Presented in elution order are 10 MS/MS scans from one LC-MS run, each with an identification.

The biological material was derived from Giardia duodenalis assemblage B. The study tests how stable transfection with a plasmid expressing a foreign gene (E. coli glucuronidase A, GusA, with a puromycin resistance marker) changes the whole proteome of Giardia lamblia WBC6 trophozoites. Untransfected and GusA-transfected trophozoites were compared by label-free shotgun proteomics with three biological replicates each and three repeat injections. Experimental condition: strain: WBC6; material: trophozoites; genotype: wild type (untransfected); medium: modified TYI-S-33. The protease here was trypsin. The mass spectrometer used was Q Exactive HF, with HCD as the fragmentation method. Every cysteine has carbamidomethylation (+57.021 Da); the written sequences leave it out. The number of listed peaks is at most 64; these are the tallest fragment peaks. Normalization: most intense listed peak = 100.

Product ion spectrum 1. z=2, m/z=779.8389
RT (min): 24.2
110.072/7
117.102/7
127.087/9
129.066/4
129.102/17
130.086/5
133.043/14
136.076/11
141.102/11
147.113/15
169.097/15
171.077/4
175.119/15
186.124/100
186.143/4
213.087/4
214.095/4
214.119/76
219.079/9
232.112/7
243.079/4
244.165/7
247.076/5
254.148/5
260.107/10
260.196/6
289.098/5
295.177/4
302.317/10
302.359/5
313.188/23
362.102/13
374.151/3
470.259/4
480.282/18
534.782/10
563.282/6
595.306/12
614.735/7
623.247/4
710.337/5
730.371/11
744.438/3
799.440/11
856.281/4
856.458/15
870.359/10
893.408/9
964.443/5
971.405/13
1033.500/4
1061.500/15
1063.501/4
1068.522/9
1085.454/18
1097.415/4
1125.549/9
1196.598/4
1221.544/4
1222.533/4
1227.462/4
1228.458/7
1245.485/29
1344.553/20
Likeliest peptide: NVVCNTCDDGYIK isolated at M+1
Confidence: 99%
Next best: none close
Explained intensity: 61%
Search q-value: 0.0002
Peaks accounted for:
147.113: y(1)
260.196: y(2)
480.282: y(4)
595.306: y(5)
710.337: y(6)
870.359: y(7)
971.405: y(8)
1085.454: y(9)
1245.485: y(10)
623.247: y(10)^2
1344.553: y(11)
214.119: b(2)
313.188: b(3)
129.102: y(1)-H2O
130.086: y(1)-NH3
1227.462: y(10)-H2O
1228.458: y(10)-NH3
614.735: y(10)-NH3^2
295.177: b(3)-H2O
186.124: a(2)
232.112: int. VC-CO
260.107: int. VC
374.151: int. VCN
133.043: imm C(cam)
136.076: imm Y

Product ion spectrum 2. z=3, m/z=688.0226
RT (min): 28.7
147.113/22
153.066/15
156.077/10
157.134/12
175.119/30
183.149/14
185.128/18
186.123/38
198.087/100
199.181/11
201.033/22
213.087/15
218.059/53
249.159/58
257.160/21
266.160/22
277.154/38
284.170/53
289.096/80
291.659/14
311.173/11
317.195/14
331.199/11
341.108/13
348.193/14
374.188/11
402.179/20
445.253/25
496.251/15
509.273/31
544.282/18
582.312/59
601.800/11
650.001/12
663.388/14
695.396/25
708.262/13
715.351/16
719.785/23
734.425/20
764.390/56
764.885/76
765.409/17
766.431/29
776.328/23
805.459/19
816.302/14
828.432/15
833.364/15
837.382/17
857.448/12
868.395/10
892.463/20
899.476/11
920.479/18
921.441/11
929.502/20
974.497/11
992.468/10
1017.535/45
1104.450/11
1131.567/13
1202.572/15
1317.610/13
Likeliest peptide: IYAGKPLDGSEYAIHQAAR isolated at M+2
Confidence: 99%
Next best: none close
Explained intensity: 37%
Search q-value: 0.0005
Peaks accounted for:
175.119: y(1)
317.195: y(3)
445.253: y(4)
582.312: y(5)
291.659: y(5)^2
695.396: y(6)
766.431: y(7)
929.502: y(8)
1202.572: y(11)
601.800: y(11)^2
1317.610: y(12)
764.390: y(14)^2
828.432: y(15)^2
892.463: y(17)^2
277.154: b(2)
348.193: b(3)
1131.567: b(11)
249.159: a(2)
257.160: int. AGK
764.885: y(14)^2 isotope

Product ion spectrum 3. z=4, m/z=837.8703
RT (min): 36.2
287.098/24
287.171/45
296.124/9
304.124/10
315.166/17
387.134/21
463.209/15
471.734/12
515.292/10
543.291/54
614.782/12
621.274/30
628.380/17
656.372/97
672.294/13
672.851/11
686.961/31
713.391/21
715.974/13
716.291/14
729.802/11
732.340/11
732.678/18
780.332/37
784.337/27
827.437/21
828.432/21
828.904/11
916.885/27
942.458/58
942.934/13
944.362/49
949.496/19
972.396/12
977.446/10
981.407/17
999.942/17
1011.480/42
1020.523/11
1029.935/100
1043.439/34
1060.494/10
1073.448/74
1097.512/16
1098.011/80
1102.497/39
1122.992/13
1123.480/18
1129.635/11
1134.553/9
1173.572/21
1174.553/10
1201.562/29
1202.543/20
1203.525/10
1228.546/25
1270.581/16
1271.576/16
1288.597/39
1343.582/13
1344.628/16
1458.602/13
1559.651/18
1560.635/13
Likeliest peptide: RDGTLIGNDCVSPECLTDDGKVCYGTGACR isolated at M+2
Confidence: 99%
Next best: none close
Explained intensity: 69%
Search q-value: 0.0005
Peaks accounted for:
463.209: y(4)
621.274: y(6)
784.337: y(7)
944.362: y(8)
1043.439: y(9)
1228.546: y(11)
614.782: y(11)^2
1343.582: y(12)
672.294: y(12)^2
1458.602: y(13)
729.802: y(13)^2
1559.651: y(14)
780.332: y(14)^2
916.885: y(16)^2
981.407: y(17)^2
1029.935: y(18)^2
686.961: y(18)^3
1073.448: y(19)^2
715.974: y(19)^3
1122.992: y(20)^2
543.291: b(5)
656.372: b(6)
713.391: b(7)
827.437: b(8)
942.458: b(9)
471.734: b(9)^2
1102.497: b(10)
1201.562: b(11)
1288.597: b(12)
972.396: y(17)-H2O^2
1270.581: b(12)-H2O
1271.576: b(12)-NH3
515.292: a(5)
628.380: a(6)
1173.572: a(11)
287.098: int. GND
387.134: int. PEC
716.291: int. PECLTD

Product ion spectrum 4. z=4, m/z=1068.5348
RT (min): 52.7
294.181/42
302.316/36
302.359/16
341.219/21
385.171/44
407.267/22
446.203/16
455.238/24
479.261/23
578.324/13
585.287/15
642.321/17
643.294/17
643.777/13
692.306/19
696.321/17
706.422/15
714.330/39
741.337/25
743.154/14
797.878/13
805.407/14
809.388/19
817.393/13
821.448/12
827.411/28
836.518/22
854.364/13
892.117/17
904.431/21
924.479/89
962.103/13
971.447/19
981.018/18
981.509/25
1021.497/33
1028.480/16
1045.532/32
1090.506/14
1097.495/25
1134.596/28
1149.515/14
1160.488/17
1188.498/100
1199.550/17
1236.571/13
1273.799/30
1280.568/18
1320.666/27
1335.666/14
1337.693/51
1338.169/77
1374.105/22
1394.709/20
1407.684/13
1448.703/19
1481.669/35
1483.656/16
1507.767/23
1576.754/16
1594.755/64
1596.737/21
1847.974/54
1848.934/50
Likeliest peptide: LADEIEHYGCPPVLPTADSLELPGSVTASENAIDKVGQFK isolated at M+3
Confidence: 90%
Next best: none close
Explained intensity: 46%
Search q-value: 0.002
Peaks accounted for:
294.181: y(2)
479.261: y(4)
578.324: y(5)
706.422: y(6)
821.448: y(7)
1335.666: y(12)
1507.767: y(14)
1847.974: y(18)
924.479: y(18)^2
981.018: y(19)^2
1045.532: y(20)^2
1337.693: y(26)^2
892.117: y(26)^3
971.447: b(8)
1028.480: b(9)
1188.498: b(10)
1481.669: b(13)
741.337: b(13)^2
1594.755: b(14)
797.878: b(14)^2
1576.754: b(14)-H2O
385.171: int. PTAD
407.267: int. PPVL
585.287: int. PTADSL

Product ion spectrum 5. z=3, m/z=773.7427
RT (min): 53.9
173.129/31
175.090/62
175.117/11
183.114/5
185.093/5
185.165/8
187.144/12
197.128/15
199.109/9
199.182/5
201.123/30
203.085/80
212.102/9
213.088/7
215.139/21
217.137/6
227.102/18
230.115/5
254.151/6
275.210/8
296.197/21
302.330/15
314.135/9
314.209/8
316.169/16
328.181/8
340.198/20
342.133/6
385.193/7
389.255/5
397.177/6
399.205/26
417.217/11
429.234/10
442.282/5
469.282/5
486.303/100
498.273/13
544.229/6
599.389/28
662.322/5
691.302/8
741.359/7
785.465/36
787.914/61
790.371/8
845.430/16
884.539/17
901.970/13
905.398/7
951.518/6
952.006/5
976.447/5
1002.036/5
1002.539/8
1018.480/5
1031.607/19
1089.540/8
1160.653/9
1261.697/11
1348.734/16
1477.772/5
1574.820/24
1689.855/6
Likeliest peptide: AMLTVLDPESTEFVWLPNKK isolated at M+1
Confidence: 99%
Next best: none close
Explained intensity: 86%
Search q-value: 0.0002
Peaks accounted for:
275.210: y(2)
389.255: y(3)
486.303: y(4)
599.389: y(5)
785.465: y(6)
884.539: y(7)
1031.607: y(8)
1160.653: y(9)
1261.697: y(10)
1348.734: y(11)
1477.772: y(12)
1574.820: y(13)
787.914: y(13)^2
1689.855: y(14)
845.430: y(14)^2
901.970: y(15)^2
951.518: y(16)^2
1002.036: y(17)^2
203.085: b(2)
316.169: b(3)
417.217: b(4)
469.282: y(4)-NH3
399.205: b(4)-H2O
498.273: b(5)-H2O
175.090: a(2)
173.129: int. TV-CO
183.114: int. TV-H2O
185.093: int. DP-CO
187.144: int. LT-CO
197.128: int. LT-H2O
199.109: int. PE-CO
201.123: int. TV
212.102: int. PN
213.088: int. DP
215.139: int. LT
227.102: int. PE
296.197: int. LTV-H2O
314.135: int. PES
314.209: int. LTV
340.198: int. PNK
342.133: int. DPE
429.234: int. TVLD
544.229: int. PESTE
1002.539: y(17)^2 isotope

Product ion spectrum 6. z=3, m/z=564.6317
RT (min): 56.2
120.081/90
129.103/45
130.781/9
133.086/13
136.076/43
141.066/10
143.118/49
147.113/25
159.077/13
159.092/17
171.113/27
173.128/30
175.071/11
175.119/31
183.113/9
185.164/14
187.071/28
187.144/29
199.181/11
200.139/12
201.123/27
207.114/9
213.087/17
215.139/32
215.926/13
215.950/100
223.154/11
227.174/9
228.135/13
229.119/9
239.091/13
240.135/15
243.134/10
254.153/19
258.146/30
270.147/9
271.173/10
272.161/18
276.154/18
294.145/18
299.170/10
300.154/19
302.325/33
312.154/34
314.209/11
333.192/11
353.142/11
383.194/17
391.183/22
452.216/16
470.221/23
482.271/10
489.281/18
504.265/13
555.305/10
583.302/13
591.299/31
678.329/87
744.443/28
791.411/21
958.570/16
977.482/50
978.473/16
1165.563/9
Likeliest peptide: ETVASIIGEISSLDEK isolated at M+1
Confidence: 99%
Next best: none close
Explained intensity: 35%
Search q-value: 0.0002
Peaks accounted for:
147.113: y(1)
276.154: y(2)
391.183: y(3)
504.265: y(4)
591.299: y(5)
678.329: y(6)
791.411: y(7)
977.482: y(9)
129.103: y(1)-H2O
258.146: y(2)-H2O
452.216: y(8)-NH3^2
213.087: b(2)-H2O
312.154: b(3)-H2O
383.194: b(4)-H2O
470.221: b(5)-H2O
583.302: b(6)-H2O
272.161: int. TVA
300.154: int. IGE
314.209: int. SII

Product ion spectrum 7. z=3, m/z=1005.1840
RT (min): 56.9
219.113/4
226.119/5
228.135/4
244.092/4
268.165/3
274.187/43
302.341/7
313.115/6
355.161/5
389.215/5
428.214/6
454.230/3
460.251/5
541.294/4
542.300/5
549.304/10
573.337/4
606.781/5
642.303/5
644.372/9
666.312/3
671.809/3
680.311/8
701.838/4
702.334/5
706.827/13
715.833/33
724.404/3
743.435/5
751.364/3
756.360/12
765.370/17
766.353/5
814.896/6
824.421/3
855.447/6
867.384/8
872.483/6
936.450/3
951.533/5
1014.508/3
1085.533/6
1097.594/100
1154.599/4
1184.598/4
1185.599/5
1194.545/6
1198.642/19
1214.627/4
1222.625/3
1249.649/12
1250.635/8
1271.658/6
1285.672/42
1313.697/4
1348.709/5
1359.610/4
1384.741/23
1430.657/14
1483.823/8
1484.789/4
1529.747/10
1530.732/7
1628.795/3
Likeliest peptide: ETDPSVHTPTFFAVVVSTPQEVALADVR isolated at M+1
Confidence: 99%
Next best: none close
Explained intensity: 72%
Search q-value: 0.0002
Peaks accounted for:
274.187: y(2)
389.215: y(3)
460.251: y(4)
573.337: y(5)
644.372: y(6)
743.435: y(7)
872.483: y(8)
1097.594: y(10)
549.304: y(10)^2
1198.642: y(11)
1285.672: y(12)
1384.741: y(13)
1483.823: y(14)
867.384: b(8)
606.781: b(11)^2
1359.610: b(12)
680.311: b(12)^2
1430.657: b(13)
715.833: b(13)^2
765.370: b(14)^2
1628.795: b(15)
814.896: b(15)^2
1194.545: b(11)-H2O
706.827: b(13)-H2O^2
756.360: b(14)-H2O^2
219.113: int. FA
226.119: int. PQ
355.161: int. PQE
428.214: int. QEVA
454.230: int. PQEV

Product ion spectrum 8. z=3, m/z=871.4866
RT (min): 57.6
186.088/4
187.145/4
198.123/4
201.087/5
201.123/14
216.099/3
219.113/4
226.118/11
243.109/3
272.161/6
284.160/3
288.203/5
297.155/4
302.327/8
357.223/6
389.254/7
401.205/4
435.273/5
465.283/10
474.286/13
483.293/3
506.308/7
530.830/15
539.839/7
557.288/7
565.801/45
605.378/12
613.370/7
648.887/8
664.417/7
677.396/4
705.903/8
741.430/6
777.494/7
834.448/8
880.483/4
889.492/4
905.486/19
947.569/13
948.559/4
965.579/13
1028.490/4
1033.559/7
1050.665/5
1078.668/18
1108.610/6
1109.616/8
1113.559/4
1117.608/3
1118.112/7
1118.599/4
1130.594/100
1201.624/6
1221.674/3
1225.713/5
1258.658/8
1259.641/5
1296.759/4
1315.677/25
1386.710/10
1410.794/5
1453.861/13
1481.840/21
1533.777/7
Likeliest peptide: SIRPPILSTIFAGGAPQANDVAFLR isolated at M+1
Confidence: 99%
Next best: none close
Explained intensity: 86%
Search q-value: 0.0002
Peaks accounted for:
288.203: y(2)
435.273: y(3)
506.308: y(4)
605.378: y(5)
834.448: y(7)
905.486: y(8)
1033.559: y(9)
1130.594: y(10)
565.801: y(10)^2
1201.624: y(11)
1258.658: y(12)
1315.677: y(13)
1386.710: y(14)
1533.777: y(15)
201.123: b(2)
357.223: b(3)
664.417: b(6)
777.494: b(7)
389.254: b(7)^2
965.579: b(9)
483.293: b(9)^2
1078.668: b(10)
539.839: b(10)^2
1225.713: b(11)
613.370: b(11)^2
1296.759: b(12)
648.887: b(12)^2
677.396: b(13)^2
1410.794: b(14)
705.903: b(14)^2
1481.840: b(15)
741.430: b(15)^2
889.492: b(18)^2
1113.559: y(10)-NH3
557.288: y(10)-NH3^2
947.569: b(9)-H2O
948.559: b(9)-NH3
474.286: b(9)-H2O^2
530.830: b(10)-H2O^2
880.483: b(18)-H2O^2
1050.665: a(10)
1453.861: a(15)
186.088: int. AN
198.123: int. PQ-CO
219.113: int. FA
226.118: int. PQ
297.155: int. APQ

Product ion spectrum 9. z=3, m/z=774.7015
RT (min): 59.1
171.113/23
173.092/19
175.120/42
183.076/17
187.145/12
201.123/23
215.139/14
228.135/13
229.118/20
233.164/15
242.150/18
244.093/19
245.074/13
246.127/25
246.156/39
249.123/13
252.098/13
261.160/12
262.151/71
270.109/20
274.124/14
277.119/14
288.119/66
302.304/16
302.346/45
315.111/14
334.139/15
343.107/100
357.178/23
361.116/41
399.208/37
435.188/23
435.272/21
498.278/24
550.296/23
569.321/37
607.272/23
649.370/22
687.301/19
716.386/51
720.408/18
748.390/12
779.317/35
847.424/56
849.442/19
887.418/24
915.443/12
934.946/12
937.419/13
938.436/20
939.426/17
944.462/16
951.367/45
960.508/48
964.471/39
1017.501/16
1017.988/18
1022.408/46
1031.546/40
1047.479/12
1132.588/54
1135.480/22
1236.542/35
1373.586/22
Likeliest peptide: TGEFLSSLLHTLAGDGDTEDSR isolated at M+1
Confidence: 99%
Next best: none close
Explained intensity: 35%
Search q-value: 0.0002
Peaks accounted for:
175.120: y(1)
262.151: y(2)
607.272: y(5)
779.317: y(7)
951.367: y(9)
1022.408: y(10)
1135.480: y(11)
1236.542: y(12)
1373.586: y(13)
687.301: y(13)^2
887.418: y(17)^2
1017.501: y(19)^2
288.119: b(3)
435.188: b(4)
934.946: y(18)-H2O^2
270.109: b(3)-H2O
242.150: int. LAG
244.093: int. AGD
334.139: int. GEF
357.178: int. LAGD

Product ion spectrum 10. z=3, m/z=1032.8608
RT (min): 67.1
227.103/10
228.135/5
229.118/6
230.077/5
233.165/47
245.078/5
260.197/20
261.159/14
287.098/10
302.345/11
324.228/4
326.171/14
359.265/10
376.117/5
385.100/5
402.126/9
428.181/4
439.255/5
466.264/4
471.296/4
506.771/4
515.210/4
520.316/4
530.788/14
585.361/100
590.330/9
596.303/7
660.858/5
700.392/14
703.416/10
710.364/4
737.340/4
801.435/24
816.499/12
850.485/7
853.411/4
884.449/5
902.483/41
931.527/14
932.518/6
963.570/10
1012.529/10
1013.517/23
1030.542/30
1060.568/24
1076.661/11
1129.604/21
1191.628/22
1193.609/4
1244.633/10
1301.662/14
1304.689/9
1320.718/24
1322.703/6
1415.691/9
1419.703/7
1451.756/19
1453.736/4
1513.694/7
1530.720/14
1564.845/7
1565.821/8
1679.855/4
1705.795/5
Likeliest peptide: FIPLIHELLDEMIDNGDVQTTDPEVLK isolated at M+2
Confidence: 99%
Next best: none close
Explained intensity: 76%
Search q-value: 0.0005
Peaks accounted for:
260.197: y(2)
359.265: y(3)
585.361: y(5)
700.392: y(6)
801.435: y(7)
902.483: y(8)
1030.542: y(9)
1129.604: y(10)
1244.633: y(11)
1301.662: y(12)
1415.691: y(13)
1530.720: y(14)
261.159: b(2)
471.296: b(4)
850.485: b(7)
963.570: b(8)
1076.661: b(9)
1320.718: b(11)
660.858: b(11)^2
1451.756: b(12)
1564.845: b(13)
1679.855: b(14)
1012.529: y(9)-H2O
1013.517: y(9)-NH3
506.771: y(9)-H2O^2
1513.694: y(14)-NH3
703.416: b(6)-H2O
233.165: a(2)
227.103: int. PE
228.135: int. VQ
229.118: int. LD
230.077: int. DN
245.078: int. DE
287.098: int. DNG
324.228: int. IPL
326.171: int. PEV
376.117: int. DEM
402.126: int. DNGD
439.255: int. PEVL
590.330: int. PLIHE